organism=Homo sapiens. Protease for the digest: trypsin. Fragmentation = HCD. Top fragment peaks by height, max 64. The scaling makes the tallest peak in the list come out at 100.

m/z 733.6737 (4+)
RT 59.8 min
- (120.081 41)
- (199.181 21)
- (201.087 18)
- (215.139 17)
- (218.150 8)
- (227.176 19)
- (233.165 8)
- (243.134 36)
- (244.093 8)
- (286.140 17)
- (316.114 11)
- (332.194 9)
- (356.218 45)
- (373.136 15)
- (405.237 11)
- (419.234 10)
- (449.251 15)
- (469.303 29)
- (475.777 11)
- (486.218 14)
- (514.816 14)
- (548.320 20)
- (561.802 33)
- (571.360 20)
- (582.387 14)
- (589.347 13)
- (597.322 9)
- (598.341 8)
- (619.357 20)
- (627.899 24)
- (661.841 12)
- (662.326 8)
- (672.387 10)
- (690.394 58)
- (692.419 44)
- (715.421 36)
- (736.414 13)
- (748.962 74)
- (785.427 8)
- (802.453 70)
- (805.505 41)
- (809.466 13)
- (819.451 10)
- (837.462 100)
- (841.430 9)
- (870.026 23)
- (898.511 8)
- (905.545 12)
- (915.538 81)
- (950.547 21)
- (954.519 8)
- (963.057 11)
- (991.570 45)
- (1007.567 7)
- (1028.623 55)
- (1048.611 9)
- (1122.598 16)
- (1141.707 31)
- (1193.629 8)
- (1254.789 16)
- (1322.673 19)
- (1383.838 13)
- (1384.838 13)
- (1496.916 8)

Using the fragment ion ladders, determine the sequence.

The uncharged mass of the precursor at m/z 733.6737 (4+) is 2930.666 Da.

y ladder, read from the C-terminal end, beginning with water plus a proton (19.018):
y2 218.150: +199.132 = a gap that fits A + K (order open)
y3 332.194: +114.044 = N
y ion 715.421: +383.227 = an unresolved gap
y ion 802.453: +87.032 = S
y ion 915.538: +113.085 = L/I
y ion 1028.623: +113.085 = L/I
y ion 1141.707: +113.084 = L/I
y ion 1254.789: +113.082 = L/I
y ion 1383.838: +129.049 = E
y ion 1496.916: +113.078 = L/I
Going from the last y ion to the whole peptide (MH+): 1434.76 = an unresolved gap

b ions, from the N-terminus, starting at a proton (1.007):
b ion 449.251: +448.244 = an unresolved gap
b ion 548.320: +99.069 = V
b ion 619.357: +71.037 = A
b ion 690.394: +71.037 = A
b ion 837.462: +147.068 = F
b ion 950.547: +113.085 = L/I
b ion 1007.567: +57.020 = G
b ion 1122.598: +115.031 = D
b ion 1193.629: +71.031 = A
b ion 1322.673: +129.044 = E

b 1322.673 plus y 1496.916 differs from the neutral mass plus two protons by 113.09 = L/I

That gives [448.244 Da]VAAFLGDAELLELLLLS[383.227 Da]N[199.132 Da]; these steps do not settle the rest. Leu and Ile weigh the same, so both are written L.

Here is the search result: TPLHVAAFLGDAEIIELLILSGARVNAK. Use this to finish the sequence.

- TPLH: calculated 448.243, observed 448.244
- GARV: calculated 383.228, observed 383.227
- AK: calculated 199.132, observed 199.132
Whole peptide: calculated 2930.659 Da, measured 2930.666.

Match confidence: 99%
Peak labels: y2 = 218.150, y3 = 332.194, y7 = 715.421, y8 = 802.453, y9 = 915.538, y10 = 1028.623, y10^2+ = 514.816, y11 = 1141.707, y11^2+ = 571.360, y12 = 1254.789, y12^2+ = 627.899, y13 = 1383.838, y13^2+ = 692.419, y14 = 1496.916, y14^2+ = 748.962, y15^2+ = 805.505, y16^2+ = 870.026, y17^2+ = 905.545, y18^2+ = 963.057, y19^2+ = 991.570, b4 = 449.251, b5 = 548.320, b6 = 619.357, b7 = 690.394, b8 = 837.462, b8^2+ = 419.234, b9 = 950.547, b9^2+ = 475.777, b10 = 1007.567, b11 = 1122.598, b11^2+ = 561.802, b12 = 1193.629, b12^2+ = 597.322, b13 = 1322.673, b13^2+ = 661.841, y8-17 = 785.427, y9-17 = 898.511, b7-18 = 672.387, b8-18 = 819.451, a8 = 809.466, internal II-28 = 199.181, internal AE = 201.087, internal EI-28 = 215.139, internal II = 227.176, internal EI = 243.134, internal GDA = 244.093, internal LGD = 286.140, internal DAE = 316.114, internal EII = 356.218, internal GDAE = 373.136, internal IIEL = 469.303, internal PLHVAA = 589.347, imm F = 120.081, y13 13C = 1384.838